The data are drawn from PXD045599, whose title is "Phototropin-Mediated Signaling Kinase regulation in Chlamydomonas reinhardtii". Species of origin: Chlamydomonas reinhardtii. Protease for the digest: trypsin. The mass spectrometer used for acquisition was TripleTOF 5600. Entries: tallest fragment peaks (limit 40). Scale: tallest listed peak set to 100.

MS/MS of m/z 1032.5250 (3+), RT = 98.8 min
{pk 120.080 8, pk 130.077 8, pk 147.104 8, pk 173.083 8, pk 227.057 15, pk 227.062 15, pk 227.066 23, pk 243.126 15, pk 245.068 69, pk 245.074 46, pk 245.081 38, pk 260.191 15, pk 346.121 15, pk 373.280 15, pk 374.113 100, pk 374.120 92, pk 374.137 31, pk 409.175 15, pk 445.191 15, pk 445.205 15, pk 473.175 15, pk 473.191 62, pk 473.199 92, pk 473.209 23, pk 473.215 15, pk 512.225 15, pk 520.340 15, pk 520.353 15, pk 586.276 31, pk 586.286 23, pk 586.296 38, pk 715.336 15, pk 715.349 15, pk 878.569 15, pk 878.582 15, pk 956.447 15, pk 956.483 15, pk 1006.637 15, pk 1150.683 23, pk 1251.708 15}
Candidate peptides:
1) [+42.0106]-SDEVLEQISEAELDDETGSQTGTVFLLK 90%
Chemical formula: C132H211N31O54
Calculated monoisotopic mass: 3094.4718 Da
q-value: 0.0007
Neutral mass: 3094.553 Da
Stretches of unproven order: S1-D2, E6-I8, S9-E16, T17-V24, L26-K28
Peak assignments: Imm-F = 120.080 | b2-H2O = 227.066 | b2 = 245.074 | a3 = 346.121 | y3 = 373.280 | b3 = 374.120 | b4 = 473.191 | y4 = 520.353 | b5 = 586.276 | b8 = 956.447 | y12 = 1251.708